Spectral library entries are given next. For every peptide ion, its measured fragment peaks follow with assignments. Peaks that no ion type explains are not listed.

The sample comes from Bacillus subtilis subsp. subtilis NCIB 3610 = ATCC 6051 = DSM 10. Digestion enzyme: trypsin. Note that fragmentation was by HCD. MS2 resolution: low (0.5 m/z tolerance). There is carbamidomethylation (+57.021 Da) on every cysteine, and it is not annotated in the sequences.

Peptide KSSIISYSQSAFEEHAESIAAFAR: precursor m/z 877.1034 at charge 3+
216.2 (rel. 28) (b2)
246.2 (rel. 16) (y2)
303.2 (rel. 16) (b3)
388.2 (rel. 32) (a4)
398.1 (rel. 18) (b4-H2O)
416.2 (rel. 30) (b4)
464.2 (rel. 18) (y4)
529.2 (rel. 20) (b5)
535.2 (rel. 37) (y5)
536.9 (rel. 54) (y10++)
648.3 (rel. 30) (y6)
735.4 (rel. 66) (y7)
774.8 (rel. 21) (y14++)
779.3 (rel. 20) (b14++ or b7)
818.4 (rel. 18) (y15++)
847.9 (rel. 22) (b15++)
864.6 (rel. 80) (y8)
871.2 (rel. 23) (prec-H2O+++)
926.2 (rel. 51) (y17++)
935.4 (rel. 100) (y9)
936.5 (rel. 23) (y9 isotope)
1007.9 (rel. 20) (y18++)
1051.1 (rel. 73) (y19++)
1072.5 (rel. 47) (y10)
1073.6 (rel. 18) (y10 isotope)
Confidence: 0.98